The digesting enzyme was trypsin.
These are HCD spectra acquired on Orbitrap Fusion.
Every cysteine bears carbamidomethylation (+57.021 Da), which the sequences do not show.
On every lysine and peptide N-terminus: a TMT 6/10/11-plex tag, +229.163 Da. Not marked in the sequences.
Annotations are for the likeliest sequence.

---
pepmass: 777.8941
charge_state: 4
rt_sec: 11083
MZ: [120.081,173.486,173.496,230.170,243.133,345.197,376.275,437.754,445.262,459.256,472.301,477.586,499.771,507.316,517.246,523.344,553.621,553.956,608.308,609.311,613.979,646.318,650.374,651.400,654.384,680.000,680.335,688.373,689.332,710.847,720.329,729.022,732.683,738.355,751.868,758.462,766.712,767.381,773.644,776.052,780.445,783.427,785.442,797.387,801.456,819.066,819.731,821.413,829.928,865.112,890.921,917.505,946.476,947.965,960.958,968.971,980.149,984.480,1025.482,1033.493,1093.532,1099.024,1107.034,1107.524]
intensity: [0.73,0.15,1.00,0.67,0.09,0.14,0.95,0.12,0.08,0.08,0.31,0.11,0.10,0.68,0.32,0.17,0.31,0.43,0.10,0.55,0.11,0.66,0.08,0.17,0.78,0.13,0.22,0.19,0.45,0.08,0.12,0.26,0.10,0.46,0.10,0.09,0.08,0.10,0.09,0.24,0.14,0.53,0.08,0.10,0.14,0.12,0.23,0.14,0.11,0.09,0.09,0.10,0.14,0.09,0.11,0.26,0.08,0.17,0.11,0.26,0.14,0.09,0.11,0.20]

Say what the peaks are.
120.081 -> Imm-F, 230.170 -> tag ion, 243.133 -> internal LE, 345.197 -> b1, 376.275 -> y1, 437.754 -> b4++, 477.586 -> b9+++, 507.316 -> y2, 517.246 -> b3, 553.621 -> b11+++, 553.956 -> b11+++ M+1, 609.311 -> b7++, 646.318 -> b13+++, 654.384 -> y3, 689.332 -> b14+++, 738.355 -> b15+++, 773.644 -> precursor-NH3++++, 776.052 -> b16+++, 783.427 -> y4, 819.066 -> b17+++, 821.413 -> b11-NH3++, 829.928 -> b11++, 946.476 -> y13++, 968.971 -> b13++, 1033.493 -> b14++, 1107.034 -> b15++

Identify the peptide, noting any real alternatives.
DGDKNNDGRIDYDEFLEFMK
Posterior probability: 99%
Other candidates: none in contention